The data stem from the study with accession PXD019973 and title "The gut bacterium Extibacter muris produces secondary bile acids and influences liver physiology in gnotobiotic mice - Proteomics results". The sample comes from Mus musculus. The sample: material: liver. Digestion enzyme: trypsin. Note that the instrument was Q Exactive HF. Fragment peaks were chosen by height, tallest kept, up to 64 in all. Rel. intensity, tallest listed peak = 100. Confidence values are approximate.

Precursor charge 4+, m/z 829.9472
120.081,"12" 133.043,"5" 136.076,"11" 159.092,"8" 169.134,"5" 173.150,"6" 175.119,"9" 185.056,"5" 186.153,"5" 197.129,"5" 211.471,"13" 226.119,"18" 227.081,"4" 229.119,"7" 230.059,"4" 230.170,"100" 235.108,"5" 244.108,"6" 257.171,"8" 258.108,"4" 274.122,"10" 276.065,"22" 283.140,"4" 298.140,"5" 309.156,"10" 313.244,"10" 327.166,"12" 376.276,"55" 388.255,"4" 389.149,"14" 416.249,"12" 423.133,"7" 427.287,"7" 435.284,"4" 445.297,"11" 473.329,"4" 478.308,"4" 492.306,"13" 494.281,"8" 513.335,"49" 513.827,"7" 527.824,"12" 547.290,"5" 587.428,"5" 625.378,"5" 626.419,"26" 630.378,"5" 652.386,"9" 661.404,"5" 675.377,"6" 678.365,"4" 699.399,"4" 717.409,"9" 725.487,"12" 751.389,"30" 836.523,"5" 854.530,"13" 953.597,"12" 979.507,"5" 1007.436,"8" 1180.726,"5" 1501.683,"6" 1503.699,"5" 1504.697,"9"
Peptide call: IC(+57.02)DFSNASK(+229.16)PQTIQESTGGIVEVLHK(+229.16)
Confidence: probable
Calculated mass: 3315.7539 Da
Precursor mass error: +1.8 ppm
Neutral mass: 3315.760 Da
Order not shown by the fragments: I1-C2, F4-T17, G18-I20
Annotated peaks: {"immonium F": 120.08, "immonium C(cam)": 133.04, "cleaved tag": 230.17, "y2++": 257.17, "b2": 274.12, "int. PQT-H2O": 309.16, "int. PQT": 327.17, "y1": 376.28, "b3": 389.15, "int. C(+57.02)DF": 423.13, "y2": 513.34, "y3": 626.42, "int. NASK(+229.16)": 630.38, "y4": 725.49, "y5-H2O": 836.52, "y5": 854.53, "y6": 953.60, "y9": 1180.73}